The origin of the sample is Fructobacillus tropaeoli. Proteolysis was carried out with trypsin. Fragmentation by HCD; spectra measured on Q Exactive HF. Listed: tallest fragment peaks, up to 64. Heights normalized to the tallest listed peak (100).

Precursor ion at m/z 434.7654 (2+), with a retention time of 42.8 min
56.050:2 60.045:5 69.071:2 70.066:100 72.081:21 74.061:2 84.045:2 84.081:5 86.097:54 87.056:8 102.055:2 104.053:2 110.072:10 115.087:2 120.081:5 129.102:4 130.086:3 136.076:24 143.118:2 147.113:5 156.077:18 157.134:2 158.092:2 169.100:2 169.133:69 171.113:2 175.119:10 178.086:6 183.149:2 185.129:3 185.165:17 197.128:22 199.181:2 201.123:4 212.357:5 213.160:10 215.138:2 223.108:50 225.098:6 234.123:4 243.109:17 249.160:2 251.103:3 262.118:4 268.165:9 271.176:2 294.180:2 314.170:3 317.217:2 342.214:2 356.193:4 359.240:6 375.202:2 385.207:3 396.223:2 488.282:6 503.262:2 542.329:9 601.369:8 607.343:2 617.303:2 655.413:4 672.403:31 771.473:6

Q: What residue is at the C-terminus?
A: R, arginine.

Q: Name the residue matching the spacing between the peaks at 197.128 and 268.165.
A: That is a gap of 71.037, so it matches alanine (A) (residue mass 71.037).

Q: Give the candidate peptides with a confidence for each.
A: PVALEALR
Estimated probability: 0.99
Not ruled out: none

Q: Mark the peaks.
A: 175.119 y1, 359.240 y3, 488.282 y4, 601.369 y5, 672.403 y6, 771.473 y7, 197.128 b2, 268.165 b3, 158.092 y1-NH3, 271.176 y2-NH3, 342.214 y3-NH3, 169.133 a2, 143.118 internal VA-CO, 157.134 internal AL-CO, 171.113 internal VA, 185.129 internal AL, 314.170 internal ALE, 385.207 internal ALEA, 70.066 immonium P, 72.081 immonium V, 84.045 immonium E-H2O, 86.097 immonium L/I, 102.055 immonium E

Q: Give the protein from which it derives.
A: Large ribosomal subunit protein uL16 (rplP, A0A3F3H0A0), residues 112 to 119.

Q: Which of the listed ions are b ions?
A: b2 and b3.

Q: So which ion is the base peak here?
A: m/z 70.066 = immonium P; the immonium ion of proline.

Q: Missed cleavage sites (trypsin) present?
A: Count: 0.